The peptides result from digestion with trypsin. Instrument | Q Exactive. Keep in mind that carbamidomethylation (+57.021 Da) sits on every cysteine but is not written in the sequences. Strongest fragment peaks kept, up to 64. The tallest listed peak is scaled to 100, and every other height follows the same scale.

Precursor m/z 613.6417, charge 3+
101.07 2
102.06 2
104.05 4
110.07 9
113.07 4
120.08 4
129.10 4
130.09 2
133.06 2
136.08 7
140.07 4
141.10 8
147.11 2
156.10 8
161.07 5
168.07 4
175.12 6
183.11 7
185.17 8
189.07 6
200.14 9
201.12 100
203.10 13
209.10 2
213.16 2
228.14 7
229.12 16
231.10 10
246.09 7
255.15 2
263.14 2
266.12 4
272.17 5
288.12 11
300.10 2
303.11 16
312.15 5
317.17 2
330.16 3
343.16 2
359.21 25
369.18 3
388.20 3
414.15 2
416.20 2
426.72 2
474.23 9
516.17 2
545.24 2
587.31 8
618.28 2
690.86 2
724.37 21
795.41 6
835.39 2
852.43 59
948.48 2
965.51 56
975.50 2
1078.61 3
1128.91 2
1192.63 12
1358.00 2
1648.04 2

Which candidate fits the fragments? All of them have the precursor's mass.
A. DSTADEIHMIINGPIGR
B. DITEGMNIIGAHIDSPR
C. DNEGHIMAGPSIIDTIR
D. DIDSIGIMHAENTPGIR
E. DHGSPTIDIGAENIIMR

Choice B, DITEGMNIIGAHIDSPR.

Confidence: firm
Interpreted peaks:
E immonium	102.06
M immonium	104.05
H immonium	110.07
int(GM-28)	161.07
y1	175.12
int(GM)	189.07
int(NI-28)	200.14
a2	201.12
int(TE-28)	203.10
int(AH)	209.10
int(NI)	228.14
b2	229.12
int(TE)	231.10
int(MN)	246.09
y2-17	255.15
int(GAH)	266.12
y2	272.17
int(TEG)	288.12
int(GMN)	303.11
b3-18	312.15
b3	330.16
y3	359.21
int(GMNI)	416.20
y8^2	426.72
y4	474.23
y5	587.31
b12-17^2	618.28
y13^2	690.86
y6	724.37
y7	795.41
y8-17	835.39
y8	852.43
y9-17	948.48
y9	965.51
y10	1078.61
y11	1192.63